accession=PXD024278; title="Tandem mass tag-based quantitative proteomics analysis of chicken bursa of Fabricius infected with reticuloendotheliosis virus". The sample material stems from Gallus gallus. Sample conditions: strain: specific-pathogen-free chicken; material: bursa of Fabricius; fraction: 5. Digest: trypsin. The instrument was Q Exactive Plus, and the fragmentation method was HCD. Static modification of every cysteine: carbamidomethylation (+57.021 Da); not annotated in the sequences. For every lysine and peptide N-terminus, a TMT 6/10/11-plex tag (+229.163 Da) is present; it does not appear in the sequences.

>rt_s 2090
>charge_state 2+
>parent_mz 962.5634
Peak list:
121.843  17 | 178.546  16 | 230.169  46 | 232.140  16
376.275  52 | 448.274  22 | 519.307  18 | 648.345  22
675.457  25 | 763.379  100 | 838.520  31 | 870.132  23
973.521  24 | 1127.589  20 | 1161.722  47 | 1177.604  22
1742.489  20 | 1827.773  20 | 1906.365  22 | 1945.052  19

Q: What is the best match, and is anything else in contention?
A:
#1 AFAEDPIIYSLVK (0.99)

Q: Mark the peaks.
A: whole tag 230.169, y1 376.275, b2 448.274, b3 519.307, b4 648.345, y4 675.457, b5 763.379, y5 838.520, b7 973.521, y8 1161.722

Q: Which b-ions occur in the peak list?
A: b2, b3, b4, b5 and b7.

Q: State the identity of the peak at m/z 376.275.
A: m/z 376.275 is identified as y1, representing the last residue (K), charge 1+.

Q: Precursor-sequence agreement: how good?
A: That is an error of 0.0 ppm, since the calculated m/z is 962.5634.

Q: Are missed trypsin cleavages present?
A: None present.